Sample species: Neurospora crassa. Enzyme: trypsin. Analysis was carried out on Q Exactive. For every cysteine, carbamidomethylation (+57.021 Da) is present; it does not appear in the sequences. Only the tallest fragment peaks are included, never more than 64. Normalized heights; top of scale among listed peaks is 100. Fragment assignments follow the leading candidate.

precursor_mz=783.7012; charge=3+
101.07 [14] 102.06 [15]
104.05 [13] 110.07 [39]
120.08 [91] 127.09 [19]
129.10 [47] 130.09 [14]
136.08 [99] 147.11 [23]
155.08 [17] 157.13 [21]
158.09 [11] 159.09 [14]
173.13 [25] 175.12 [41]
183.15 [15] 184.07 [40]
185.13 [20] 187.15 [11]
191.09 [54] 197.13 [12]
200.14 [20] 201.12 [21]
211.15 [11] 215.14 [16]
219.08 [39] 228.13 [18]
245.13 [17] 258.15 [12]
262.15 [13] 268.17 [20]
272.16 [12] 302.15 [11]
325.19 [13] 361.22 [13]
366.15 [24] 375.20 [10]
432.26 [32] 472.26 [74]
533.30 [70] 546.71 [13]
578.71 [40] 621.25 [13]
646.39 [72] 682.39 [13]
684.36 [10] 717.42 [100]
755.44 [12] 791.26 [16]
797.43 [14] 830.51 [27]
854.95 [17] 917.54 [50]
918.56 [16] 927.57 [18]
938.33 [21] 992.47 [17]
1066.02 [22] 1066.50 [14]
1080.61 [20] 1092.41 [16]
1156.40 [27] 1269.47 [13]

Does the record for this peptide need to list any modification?
Yes. Reportable: oxidation on M1.

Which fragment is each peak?
y1 = 175.12, y2 = 262.15, y3 = 361.22, y4 = 432.26, y5 = 533.30, y6 = 646.39, y7 = 717.42, y8 = 830.51, y9 = 917.54, y10 = 1080.61, y14++ = 797.43, y15++ = 854.95, y17++ = 992.47, y18++ = 1066.02, b2 = 219.08, b3 = 366.15, b9 = 1156.40, b9++ = 578.71, y1-NH3 = 158.09, y2-NH3 = 245.13, b2-CH4SO = 155.08, b3-CH4SO = 302.15, b9-CH4SO = 1092.41, a2 = 191.09, LA-CO internal = 157.13, SL-CO internal = 173.13, LA internal = 185.13, LT-CO internal = 187.15, LT-H2O internal = 197.13, SL internal = 201.12, LT internal = 215.14, AVS internal = 258.15, SLA internal = 272.16, imm E = 102.06, imm M = 104.05, imm F = 120.08, imm Y = 136.08

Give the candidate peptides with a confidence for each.
M[+15.9949]AFCDDREDIYSLALTAVSR (very high, 99%)

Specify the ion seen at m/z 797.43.
The peak at m/z 797.43 is the ion y14++, which here means the last 14 residues (REDIYSLALTAVSR), charge 2+.

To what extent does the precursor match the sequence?
The expected m/z is 783.6998, making the error +1.7 ppm.